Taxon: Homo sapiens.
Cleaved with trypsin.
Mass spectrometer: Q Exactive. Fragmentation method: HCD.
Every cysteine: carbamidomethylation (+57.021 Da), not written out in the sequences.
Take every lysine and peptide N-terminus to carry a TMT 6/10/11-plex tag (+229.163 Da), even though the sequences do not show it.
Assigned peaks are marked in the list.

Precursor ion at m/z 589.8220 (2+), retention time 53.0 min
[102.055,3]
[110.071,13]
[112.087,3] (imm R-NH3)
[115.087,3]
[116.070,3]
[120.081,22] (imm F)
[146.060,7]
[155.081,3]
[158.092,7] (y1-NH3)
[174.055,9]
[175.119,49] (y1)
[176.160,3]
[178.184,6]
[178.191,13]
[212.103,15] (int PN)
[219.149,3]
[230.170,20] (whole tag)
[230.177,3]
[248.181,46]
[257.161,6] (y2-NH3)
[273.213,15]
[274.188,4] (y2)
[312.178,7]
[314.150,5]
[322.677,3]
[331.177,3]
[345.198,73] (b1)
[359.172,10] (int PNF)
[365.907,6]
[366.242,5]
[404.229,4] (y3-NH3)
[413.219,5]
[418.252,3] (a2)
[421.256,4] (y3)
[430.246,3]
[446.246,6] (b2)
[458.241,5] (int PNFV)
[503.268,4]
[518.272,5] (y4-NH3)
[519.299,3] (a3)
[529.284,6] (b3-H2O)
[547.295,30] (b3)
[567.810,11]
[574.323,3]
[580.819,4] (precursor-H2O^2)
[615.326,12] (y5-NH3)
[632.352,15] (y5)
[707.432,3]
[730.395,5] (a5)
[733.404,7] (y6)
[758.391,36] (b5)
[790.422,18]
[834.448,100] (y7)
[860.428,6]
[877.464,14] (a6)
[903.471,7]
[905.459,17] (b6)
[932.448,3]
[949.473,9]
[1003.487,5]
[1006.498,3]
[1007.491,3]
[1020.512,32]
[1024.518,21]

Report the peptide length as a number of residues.
The peptide is 8 residues long.

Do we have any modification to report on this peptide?
Yes, report deamidation on N1.

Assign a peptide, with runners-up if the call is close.
N[Deamidated]TTPNFVR
Chance of being right: 0.99

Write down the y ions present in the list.
y1, y2, y3, y5, y6 and y7.

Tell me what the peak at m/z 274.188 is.
m/z 274.188 = y2; the last 2 residues (VR), charge 1+.

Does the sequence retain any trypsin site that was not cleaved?
Missed sites: 0.